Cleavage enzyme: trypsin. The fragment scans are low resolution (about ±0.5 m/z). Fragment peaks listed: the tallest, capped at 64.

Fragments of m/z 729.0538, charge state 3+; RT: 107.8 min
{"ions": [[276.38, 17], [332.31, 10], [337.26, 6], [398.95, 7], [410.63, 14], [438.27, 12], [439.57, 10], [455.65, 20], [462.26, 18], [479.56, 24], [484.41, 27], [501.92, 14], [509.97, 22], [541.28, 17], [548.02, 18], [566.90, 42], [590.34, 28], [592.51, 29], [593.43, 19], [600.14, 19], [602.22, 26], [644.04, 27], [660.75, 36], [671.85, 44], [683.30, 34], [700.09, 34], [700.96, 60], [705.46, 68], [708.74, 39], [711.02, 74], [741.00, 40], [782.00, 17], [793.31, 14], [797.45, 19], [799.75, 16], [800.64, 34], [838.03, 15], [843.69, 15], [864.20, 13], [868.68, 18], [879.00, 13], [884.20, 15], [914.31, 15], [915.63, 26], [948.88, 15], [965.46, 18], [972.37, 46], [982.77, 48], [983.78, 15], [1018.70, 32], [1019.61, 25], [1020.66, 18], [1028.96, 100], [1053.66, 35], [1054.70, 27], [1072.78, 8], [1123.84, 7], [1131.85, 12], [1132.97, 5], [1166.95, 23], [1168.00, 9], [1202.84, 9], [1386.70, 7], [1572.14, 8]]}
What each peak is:
ion	m/z
y3	332.31
y4	479.56
b10^2	566.90
y5	592.51
b11^2	602.22
y6	705.46
b13^2	741.00
y14^2	793.31
b14^2	797.45
y7	868.68
y17^2	972.37
y8	982.77
y8 13C	983.78
y18^2	1028.96
y9	1053.66
y9 13C	1054.70
y10	1166.95
y10 13C	1168.00
Rank 1: ELDQDTVFALANYILFKGK
Estimated confidence: 99%
Runners-up: -
Bond coverage: 11 of 18
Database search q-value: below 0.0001
Stretches of unproven order: D3-D5, T6-A9, K17-K19